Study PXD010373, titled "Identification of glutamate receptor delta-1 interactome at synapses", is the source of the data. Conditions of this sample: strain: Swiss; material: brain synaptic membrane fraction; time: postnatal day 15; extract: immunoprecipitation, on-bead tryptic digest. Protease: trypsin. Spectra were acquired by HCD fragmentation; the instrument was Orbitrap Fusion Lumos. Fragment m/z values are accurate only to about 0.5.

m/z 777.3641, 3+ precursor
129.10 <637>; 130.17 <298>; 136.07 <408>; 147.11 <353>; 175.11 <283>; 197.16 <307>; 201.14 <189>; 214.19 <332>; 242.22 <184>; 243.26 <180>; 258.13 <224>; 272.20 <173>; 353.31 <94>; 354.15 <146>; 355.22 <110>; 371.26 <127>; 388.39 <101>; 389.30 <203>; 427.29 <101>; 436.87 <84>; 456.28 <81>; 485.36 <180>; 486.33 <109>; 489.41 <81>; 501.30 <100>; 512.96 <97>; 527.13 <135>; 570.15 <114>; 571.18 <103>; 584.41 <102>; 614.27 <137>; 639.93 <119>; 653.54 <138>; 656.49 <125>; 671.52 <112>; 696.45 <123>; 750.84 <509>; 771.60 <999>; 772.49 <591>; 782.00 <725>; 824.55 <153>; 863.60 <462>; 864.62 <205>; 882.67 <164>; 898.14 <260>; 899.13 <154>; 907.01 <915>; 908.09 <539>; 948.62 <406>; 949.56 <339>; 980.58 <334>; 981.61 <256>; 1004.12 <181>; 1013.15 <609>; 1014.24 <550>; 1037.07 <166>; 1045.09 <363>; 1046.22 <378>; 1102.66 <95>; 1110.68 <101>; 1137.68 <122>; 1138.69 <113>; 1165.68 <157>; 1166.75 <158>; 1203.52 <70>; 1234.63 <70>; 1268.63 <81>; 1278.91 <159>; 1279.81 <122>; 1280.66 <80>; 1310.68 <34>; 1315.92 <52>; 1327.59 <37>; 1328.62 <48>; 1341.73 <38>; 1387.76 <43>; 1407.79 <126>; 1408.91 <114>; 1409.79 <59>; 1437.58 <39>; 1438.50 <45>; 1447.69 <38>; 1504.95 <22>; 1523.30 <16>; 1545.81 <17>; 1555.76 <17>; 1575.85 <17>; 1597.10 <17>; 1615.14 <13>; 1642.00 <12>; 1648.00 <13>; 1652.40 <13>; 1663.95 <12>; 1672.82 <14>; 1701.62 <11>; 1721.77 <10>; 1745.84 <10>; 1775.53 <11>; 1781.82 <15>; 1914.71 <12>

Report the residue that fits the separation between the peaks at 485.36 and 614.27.
A residue mass of 129.04, that of glutamate (E), matches the observed gap of 128.91.

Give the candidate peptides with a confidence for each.
QLEM(+15.99)SYGTVRDSAVYEYFR
Conf.: confident

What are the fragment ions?
136.07 -> imm(Y), 175.11 -> y1, 214.19 -> a2, 242.22 -> b2, 353.31 -> b3-H2O, 354.15 -> b3-NH3, 371.26 -> b3, 389.30 -> y5²⁺, 485.36 -> y3, 501.30 -> b4-NH3, 614.27 -> y4, 639.93 -> b11-H2O²⁺, 653.54 -> y10²⁺, 771.60 -> precursor-H2O³⁺, 782.00 -> y13²⁺, 863.60 -> y14²⁺, 898.14 -> y15-H2O²⁺, 907.01 -> y15²⁺, 980.58 -> y16²⁺, 1045.09 -> y17²⁺, 1387.76 -> y11-NH3, 1437.58 -> b13-NH3

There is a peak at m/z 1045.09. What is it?
m/z 1045.09 is y17²⁺: the last 17 residues (EMSYGTVRDSAVYEYFR), charge 2+.